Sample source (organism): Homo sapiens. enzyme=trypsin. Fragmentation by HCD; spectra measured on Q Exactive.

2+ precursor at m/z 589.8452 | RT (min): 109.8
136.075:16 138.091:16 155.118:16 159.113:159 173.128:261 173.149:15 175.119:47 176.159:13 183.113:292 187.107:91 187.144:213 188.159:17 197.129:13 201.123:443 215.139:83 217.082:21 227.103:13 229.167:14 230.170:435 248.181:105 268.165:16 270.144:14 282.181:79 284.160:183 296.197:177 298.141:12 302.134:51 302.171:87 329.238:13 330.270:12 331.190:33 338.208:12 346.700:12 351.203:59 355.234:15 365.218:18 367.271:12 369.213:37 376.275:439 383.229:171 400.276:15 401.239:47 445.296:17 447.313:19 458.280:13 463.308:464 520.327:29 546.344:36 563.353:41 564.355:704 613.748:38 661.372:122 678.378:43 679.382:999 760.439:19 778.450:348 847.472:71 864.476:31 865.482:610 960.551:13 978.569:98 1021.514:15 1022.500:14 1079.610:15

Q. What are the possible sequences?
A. VTISVDTSK(+229.16) [99%]

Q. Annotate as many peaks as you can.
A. {"int SV-CO": 159.113, "a2": 173.128, "b2-H2O": 183.113, "int SV": 187.107, "int TI-CO": 187.144, "int TI-H2O": 197.129, "b2": 201.123, "int TI": 215.139, "int DT": 217.082, "cleaved tag": 230.170, "int TIS-H2O": 284.160, "b3-H2O": 296.197, "int SVD": 302.134, "int TIS": 302.171, "y4-H2O++": 331.190, "y1": 376.275, "b4-H2O": 383.229, "b4": 401.239, "y2-H2O": 445.296, "y2": 463.308, "y3-H2O": 546.344, "y3": 564.355, "y4-H2O": 661.372, "y4": 679.382, "y5-H2O": 760.439, "y5": 778.450, "y6-H2O": 847.472, "y6": 865.482, "y7-H2O": 960.551, "y7": 978.569, "y8": 1079.610}

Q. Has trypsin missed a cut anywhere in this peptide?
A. No, none.